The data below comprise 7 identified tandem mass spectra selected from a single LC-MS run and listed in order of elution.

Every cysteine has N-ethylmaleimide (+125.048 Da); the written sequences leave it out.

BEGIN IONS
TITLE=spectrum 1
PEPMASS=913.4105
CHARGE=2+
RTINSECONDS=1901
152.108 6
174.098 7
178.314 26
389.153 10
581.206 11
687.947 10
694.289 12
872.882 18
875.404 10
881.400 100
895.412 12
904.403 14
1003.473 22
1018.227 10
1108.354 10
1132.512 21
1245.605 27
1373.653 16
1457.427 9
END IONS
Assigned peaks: y8 875.404 | y9 +Q 1003.473 | y10 +E 1132.512 | y11 +L 1245.605 | y12 +Q 1373.653 | b5 581.206 | b6 +L 694.289 | b4-CH4SO 389.153 | precursor-CH4SO^2 881.400 | precursor-H2O^2 904.403
Sequence: (pyro)-QM(ox)GHQLEQGEQEAVSR
Est. probability: 90%
Mods: cyclisation to pyroglutamate on the N-terminus and oxidation on M2
Theoretical neutral mass: 1824.8061 Da
Bond coverage: 5 of 15
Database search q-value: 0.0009

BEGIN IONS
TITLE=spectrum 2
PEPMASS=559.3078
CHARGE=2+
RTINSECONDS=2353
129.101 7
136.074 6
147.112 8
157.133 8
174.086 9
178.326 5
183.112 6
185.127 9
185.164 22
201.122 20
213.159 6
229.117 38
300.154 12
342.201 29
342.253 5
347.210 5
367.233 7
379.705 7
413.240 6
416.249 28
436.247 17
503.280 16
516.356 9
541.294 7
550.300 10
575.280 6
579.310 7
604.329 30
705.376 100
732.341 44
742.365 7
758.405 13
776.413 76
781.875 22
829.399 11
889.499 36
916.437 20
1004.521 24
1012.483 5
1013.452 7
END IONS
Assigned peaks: y1 +K 147.112 | y4 +PAT 416.249 | y5 +S 503.280 | y6 +T 604.329 | y7 +T 705.376 | y8 +A 776.413 | y9 +L 889.499 | y10 +D 1004.521 | b2 +LD 229.117 | b3 +L 342.201 | b4 +A 413.240 | y1-H2O 129.101 | y8-H2O 758.405 | y8-H2O^2 379.705 | y9-H2O^2 436.247 | a2 201.122 | precursor-H2O^2 550.300 | internal-LA-CO 157.133 | internal-LA 185.127 | internal-DLA 300.154
Sequence: LDLATTSPATK
Est. probability: 99%
Mods: none
Theoretical neutral mass: 1116.6027 Da
Bond coverage: 8 of 10
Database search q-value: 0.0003

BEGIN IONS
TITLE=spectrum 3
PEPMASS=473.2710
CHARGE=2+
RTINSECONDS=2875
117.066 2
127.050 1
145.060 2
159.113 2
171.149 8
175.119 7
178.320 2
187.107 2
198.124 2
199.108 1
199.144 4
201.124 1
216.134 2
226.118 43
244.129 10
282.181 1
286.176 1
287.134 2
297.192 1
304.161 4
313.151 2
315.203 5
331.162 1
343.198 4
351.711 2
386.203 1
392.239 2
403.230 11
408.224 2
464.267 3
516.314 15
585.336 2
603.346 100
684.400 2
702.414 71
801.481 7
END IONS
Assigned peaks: y1 +R 175.119 | y2 +E 304.161 | y3 +V 403.230 | y4 +L 516.314 | y5 +S 603.346 | y6 +V 702.414 | y6^2 351.711 | y7 +V 801.481 | b2 +GS 145.060 | b3 +V 244.129 | b4 +V 343.198 | y2-NH3 287.134 | y3-NH3 386.203 | y5-H2O 585.336 | y6-H2O 684.400 | y7-H2O^2 392.239 | b2-H2O 127.050 | b3-H2O 226.118 | a2 117.066 | a3 216.134 | a4 315.203 | precursor-H2O^2 464.267 | internal-SV-CO 159.113 | internal-VV-CO 171.149 | internal-SV 187.107 | internal-VV 199.144 | internal-SL 201.124 | internal-SVV 286.176
Sequence: GSVVSLVER
Est. probability: 99%
Mods: none
Theoretical neutral mass: 944.5291 Da
Bond coverage: 7 of 8
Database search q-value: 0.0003
Taxon: Rhodotorula toruloides

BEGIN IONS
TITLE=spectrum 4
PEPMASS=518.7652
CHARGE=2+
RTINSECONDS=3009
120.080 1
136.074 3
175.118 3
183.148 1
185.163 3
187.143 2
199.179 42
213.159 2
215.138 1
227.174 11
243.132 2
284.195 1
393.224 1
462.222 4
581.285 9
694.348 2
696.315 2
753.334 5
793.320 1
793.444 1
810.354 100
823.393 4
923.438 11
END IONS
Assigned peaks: y1 +R 175.118 | y3 +FA 393.224 | y5 +GM 581.285 | y6 +D 696.315 | y7 +G 753.334 | y8 +G 810.354 | y9 +I 923.438 | y9^2 462.222 | b2 +II 227.174 | b3 +G 284.195 | y8-NH3 793.320 | a2 199.179 | imm. F 120.080
Sequence: IIGGDGMFAR
Est. probability: 99%
Mods: none
Theoretical neutral mass: 1035.5172 Da
Bond coverage: 7 of 9
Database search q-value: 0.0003

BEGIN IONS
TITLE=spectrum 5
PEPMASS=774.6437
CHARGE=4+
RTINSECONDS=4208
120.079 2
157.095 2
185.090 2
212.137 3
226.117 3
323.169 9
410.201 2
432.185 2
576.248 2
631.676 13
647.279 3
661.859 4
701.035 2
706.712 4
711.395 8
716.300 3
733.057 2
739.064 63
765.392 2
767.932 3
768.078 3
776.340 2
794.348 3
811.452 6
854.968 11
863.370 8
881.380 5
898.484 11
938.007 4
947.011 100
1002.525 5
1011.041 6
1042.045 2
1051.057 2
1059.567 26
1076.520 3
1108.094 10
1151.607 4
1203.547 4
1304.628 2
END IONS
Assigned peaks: y11^2 661.859 | y12^2 +V 711.395 | y13^2 +L 767.932 | y14^2 +S 811.452 | y15^2 +S 854.968 | y16^2 +S 898.484 | y17^2 +P 947.011 | y17^3 631.676 | y18^2 +Q 1011.041 | y19^2 +P 1059.567 | y19^3 706.712 | y20^2 +P 1108.094 | y20^3 739.064 | y21^2 +S 1151.607 | y21^3 768.078 | b6 576.248 | b7 +A 647.279 | b8 +F 794.348 | b9 +S 881.380 | b12 +PPQ 1203.547 | y6-NH3 765.392 | y17-H2O^2 938.007 | y18-NH3^2 1002.525 | y19-NH3^2 1051.057 | b8-H2O 776.340 | b9-H2O 863.370 | internal-SP-CO 157.095 | internal-SP 185.090 | internal-PQ 226.117 | internal-PPQ 323.169 | internal-SPPQ 410.201 | imm. F 120.079
Sequence: MSGTAQAFSPPQPSSSLVSSPLRDEIHLR
Est. probability: 90%
Mods: none
Theoretical neutral mass: 3094.5506 Da
Bond coverage: 13 of 28
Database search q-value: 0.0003

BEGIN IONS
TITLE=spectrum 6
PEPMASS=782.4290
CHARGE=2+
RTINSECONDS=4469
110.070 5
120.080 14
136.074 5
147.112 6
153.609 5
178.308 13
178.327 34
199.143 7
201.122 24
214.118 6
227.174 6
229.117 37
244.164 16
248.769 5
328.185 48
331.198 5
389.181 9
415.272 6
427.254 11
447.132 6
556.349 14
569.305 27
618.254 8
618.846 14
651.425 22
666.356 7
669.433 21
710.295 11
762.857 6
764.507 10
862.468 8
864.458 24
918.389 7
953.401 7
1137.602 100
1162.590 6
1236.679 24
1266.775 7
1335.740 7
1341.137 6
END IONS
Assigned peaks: y1 +K 147.112 | y9 1137.602 | y9^2 569.305 | y10 +V 1236.679 | y10^2 618.846 | y11 +V 1335.740 | b2 +DI 229.117 | b3 +V 328.185 | b4 +V 427.254 | a2 201.122 | internal-VV 199.143 | imm. H 110.070
Sequence: DIVVPNTLWHLEK
Est. probability: 90%
Mods: none
Theoretical neutral mass: 1562.8457 Da
Bond coverage: 4 of 12
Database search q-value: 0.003
Taxon: Rhodotorula toruloides

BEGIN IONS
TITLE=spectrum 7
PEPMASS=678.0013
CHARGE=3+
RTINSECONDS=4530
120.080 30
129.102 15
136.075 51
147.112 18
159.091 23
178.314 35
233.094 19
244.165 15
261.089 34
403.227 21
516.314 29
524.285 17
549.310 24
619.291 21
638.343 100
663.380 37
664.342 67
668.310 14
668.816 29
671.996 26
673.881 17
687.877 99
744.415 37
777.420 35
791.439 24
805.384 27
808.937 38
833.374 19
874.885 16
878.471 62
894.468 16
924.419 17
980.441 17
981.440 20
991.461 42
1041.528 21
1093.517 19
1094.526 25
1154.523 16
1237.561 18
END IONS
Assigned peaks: y4 549.310 | y5 +D 664.342 | y6 +I 777.420 | y7 +T 878.471 | y8 +Y 1041.528 | b8 805.384 | b9 +W 991.461 | b10 +Y 1154.523 | b11-H2O 1237.561 | b11-H2O^2 619.291 | precursor-H2O^3 671.996 | imm. F 120.080 | imm. Y 136.075 | imm. W 159.091
Sequence: EGAHPIAEWYTIDFVQR
Est. probability: 90%
Mods: none
Theoretical neutral mass: 2030.9850 Da
Bond coverage: 6 of 16
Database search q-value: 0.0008

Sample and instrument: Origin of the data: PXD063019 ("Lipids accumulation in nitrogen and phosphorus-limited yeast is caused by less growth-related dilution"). The study covers Yarrowia lipolytica and Rhodotorula toruloides. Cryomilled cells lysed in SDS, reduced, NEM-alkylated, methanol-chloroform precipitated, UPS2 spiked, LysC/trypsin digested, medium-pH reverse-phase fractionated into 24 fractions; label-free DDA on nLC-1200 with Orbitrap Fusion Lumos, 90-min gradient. Conditions of this sample: strain: IFO0880; material: cells; method: label-free data-dependent acquisition, Orbitrap Fusion Lumos. The protein sample was treated with trypsin for digestion. Peptide fragmentation: HCD.